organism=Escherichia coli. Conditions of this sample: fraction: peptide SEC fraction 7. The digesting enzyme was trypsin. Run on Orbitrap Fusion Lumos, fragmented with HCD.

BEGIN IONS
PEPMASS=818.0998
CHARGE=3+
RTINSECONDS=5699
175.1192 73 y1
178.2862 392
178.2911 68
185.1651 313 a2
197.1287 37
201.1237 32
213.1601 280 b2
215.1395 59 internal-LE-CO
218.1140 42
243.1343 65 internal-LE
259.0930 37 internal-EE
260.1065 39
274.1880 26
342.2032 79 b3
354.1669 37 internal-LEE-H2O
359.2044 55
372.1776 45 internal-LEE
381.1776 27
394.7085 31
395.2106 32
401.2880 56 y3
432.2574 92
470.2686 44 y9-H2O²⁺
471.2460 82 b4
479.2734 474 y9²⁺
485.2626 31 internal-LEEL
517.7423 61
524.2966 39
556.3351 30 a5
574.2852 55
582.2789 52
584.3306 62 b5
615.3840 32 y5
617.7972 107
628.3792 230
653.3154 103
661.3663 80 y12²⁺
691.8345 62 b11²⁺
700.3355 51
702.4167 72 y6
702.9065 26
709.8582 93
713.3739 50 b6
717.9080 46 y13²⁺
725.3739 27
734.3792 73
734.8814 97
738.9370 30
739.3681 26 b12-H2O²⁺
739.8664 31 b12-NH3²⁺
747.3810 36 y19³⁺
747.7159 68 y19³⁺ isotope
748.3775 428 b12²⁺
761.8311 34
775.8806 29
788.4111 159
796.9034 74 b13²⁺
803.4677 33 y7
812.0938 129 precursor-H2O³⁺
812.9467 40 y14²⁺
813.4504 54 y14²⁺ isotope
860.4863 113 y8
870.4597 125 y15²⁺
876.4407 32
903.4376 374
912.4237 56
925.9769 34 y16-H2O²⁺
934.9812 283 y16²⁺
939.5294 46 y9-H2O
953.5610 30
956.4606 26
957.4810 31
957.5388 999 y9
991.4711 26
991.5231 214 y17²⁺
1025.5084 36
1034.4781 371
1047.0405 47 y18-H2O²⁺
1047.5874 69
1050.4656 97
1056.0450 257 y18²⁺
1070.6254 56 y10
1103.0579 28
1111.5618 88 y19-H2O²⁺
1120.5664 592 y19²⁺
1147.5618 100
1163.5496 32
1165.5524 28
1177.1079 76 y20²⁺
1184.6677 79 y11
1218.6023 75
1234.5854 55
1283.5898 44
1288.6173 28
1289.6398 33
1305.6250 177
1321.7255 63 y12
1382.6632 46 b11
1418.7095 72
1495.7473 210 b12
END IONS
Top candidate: VLEELEDW[+3.9949]LHNLPGTSVDILR
Estimated confidence: strong
Next best: none
Formula: C109H174N28O36
Error: +5.3 ppm
Intensity explained: 62%
Bonds covered: 18 of 20
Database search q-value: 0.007
Protein match: Protein YeeZ (yeeZ, P0AD13)
Location: 138-158
Organism: Escherichia coli
Neutral mass: 2451.278 Da
Order taken from the database: V17-D18